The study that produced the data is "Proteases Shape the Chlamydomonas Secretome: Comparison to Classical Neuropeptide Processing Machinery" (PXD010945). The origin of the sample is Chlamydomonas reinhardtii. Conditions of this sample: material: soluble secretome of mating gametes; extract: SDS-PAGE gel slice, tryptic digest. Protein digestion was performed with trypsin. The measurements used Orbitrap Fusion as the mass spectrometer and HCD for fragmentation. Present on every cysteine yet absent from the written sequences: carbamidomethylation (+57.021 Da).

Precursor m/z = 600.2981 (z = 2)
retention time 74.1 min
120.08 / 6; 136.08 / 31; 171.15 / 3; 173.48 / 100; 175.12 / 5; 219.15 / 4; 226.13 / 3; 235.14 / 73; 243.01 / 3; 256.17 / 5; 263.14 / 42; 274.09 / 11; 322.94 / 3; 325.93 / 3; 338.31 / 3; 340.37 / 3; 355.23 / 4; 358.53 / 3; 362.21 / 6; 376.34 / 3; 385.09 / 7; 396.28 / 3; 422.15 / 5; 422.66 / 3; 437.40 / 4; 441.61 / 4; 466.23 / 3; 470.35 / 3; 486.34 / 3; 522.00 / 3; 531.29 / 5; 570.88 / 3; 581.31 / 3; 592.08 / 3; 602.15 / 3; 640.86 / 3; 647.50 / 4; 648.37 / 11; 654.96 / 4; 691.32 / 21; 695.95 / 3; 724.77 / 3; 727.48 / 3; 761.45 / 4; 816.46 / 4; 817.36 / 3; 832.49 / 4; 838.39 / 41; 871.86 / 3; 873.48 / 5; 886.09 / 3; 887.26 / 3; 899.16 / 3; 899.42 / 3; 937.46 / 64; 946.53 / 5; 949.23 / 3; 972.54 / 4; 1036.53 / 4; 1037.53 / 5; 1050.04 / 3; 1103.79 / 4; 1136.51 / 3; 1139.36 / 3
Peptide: YVVFCNIER
How sure: confident
Elemental formula: C54H82N14O15S
Precursor mass error: +1.0 ppm
Explained intensity: 50%
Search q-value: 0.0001
Species: Chlamydomonas reinhardtii
Measured neutral mass: 1198.582 Da
Order not shown by the fragments: N6-E8
Ion assignments:
ion	m/z
imm(F)	120.08
imm(Y)	136.08
y1	175.12
a2	235.14
b2	263.14
b3	362.21
internal FCN	422.15
y4	531.29
y5	691.32
y6	838.39
y7	937.46
y8	1036.53